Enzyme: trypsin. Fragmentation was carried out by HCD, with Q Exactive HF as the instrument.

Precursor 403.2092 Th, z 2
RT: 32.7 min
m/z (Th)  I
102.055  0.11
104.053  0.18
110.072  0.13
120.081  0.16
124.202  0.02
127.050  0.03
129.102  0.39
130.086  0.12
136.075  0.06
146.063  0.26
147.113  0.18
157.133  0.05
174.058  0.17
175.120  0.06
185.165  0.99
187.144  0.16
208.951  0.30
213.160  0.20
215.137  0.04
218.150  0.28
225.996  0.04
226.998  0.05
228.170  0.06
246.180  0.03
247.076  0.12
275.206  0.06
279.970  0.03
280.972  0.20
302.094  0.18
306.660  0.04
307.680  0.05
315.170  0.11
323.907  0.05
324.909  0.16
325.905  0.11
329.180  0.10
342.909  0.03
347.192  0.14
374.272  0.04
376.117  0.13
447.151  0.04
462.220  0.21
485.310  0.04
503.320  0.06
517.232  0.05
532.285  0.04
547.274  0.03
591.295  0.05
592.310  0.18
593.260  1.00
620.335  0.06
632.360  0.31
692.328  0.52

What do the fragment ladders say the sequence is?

Neutral precursor mass: 804.404 Da, from m/z 403.2092 at charge 2+.

The y series goes from the C-terminus, and its starting value is water plus a proton (19.018):
y1 147.113: +128.095 = K
y2 218.150: +71.037 = A
y3 347.192: +129.042 = E
y4 462.220: +115.028 = D
y5 593.260: +131.040 = M
y6 692.328: +99.068 = V
From the last y ion up to MH+: 113.08 = L/I

Match: IVMDEAK, calculated mass 804.405 Da. Caveat: nothing in these steps tells L from I.

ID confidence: confident, 99%
Identified fragments:
102.055 E immonium
104.053 M immonium
129.102 y1-H2O
130.086 y1-NH3
147.113 y1
185.165 a2
213.160 b2
218.150 y2
247.076 internal MD
329.180 y3-H2O
347.192 y3
376.117 internal MDE
447.151 internal MDEA
462.220 y4
593.260 y5
692.328 y6